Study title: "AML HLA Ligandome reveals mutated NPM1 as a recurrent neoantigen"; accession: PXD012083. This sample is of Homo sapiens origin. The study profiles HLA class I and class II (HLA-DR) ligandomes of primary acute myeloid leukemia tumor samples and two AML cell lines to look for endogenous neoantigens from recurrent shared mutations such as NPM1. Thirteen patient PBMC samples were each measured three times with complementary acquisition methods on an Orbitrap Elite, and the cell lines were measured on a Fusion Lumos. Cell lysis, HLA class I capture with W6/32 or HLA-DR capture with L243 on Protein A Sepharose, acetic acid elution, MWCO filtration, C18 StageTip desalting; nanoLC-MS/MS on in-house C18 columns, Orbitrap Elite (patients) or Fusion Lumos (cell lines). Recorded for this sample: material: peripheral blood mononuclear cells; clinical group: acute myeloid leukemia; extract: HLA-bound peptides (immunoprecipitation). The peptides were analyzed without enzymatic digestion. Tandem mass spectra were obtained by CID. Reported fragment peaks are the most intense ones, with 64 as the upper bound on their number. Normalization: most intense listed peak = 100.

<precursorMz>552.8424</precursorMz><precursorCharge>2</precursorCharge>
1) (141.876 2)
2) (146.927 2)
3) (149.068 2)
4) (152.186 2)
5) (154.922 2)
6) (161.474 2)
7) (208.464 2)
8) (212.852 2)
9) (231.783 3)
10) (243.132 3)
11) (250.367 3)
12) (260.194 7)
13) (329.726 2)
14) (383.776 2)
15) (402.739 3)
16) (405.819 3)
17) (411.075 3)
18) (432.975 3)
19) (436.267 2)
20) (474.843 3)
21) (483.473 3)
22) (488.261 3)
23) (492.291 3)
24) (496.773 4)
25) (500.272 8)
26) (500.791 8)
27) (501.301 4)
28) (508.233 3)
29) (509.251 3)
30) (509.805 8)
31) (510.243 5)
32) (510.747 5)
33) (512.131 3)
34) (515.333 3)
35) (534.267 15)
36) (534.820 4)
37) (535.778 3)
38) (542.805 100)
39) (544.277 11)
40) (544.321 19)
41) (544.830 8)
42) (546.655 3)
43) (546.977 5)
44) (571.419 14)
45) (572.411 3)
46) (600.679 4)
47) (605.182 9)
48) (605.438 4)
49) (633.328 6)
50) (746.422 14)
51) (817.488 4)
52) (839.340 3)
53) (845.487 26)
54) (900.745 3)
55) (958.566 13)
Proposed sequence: RVYDVLVLK - 98%
Molecular formula: C52H89N13O13
Precursor error: -0.0 ppm
Cleavages seen: 5 of 8
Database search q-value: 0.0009
Organism: Homo sapiens
Interpreted peaks:
b7 845.487
precursor-NH3^2+ 544.321
b4 534.267
b6 746.422
y5 571.419
b8 958.566
y2 260.194
b5 633.328
a7 817.488